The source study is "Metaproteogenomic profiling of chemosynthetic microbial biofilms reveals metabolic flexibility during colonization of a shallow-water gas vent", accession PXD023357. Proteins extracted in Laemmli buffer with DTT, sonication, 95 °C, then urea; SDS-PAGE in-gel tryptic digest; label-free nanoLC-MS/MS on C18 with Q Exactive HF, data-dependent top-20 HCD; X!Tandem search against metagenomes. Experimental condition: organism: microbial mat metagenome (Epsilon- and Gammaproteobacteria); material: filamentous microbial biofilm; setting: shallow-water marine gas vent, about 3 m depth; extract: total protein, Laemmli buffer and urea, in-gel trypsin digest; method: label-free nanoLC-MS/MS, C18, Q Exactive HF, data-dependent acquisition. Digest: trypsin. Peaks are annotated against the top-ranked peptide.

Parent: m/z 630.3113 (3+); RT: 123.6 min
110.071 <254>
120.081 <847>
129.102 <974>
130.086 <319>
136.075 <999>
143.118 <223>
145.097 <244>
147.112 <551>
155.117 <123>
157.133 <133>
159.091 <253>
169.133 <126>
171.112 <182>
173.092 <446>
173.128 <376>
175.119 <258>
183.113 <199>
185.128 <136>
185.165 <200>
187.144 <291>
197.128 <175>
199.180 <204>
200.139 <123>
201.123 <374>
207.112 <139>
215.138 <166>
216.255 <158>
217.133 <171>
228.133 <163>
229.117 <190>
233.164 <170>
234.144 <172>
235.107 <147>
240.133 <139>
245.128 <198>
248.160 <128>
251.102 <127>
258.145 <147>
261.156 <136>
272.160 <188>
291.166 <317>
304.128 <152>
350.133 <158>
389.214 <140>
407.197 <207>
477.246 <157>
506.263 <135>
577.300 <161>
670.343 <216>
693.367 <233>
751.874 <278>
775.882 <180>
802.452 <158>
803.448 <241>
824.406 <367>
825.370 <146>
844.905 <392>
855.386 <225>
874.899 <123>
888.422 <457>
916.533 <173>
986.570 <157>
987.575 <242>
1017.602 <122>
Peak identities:
ion	m/z
imm. F	120.081
y1-H2O	129.102
y1-NH3	130.086
imm. Y	136.075
y1	147.112
imm. W	159.091
a2	173.128
b2-H2O	183.113
b2	201.123
y2	234.144
b3-H2O	240.133
b3	258.145
y3	291.166
internal GEY	350.133
y4	477.246
y11++	670.343
y12++	751.874
y14++	844.905
y15++	888.422
Peptide: LSGEYAYDRPFLWGSK (prob. 0.99)
Modified residues: none
Molecular formula: C89H125N21O25
Theoretical neutral mass: 1887.9155 Da
Precursor mass error: -1.8 ppm
Bonds covered: 9 of 15
Residues whose order the peaks leave open: A6-L12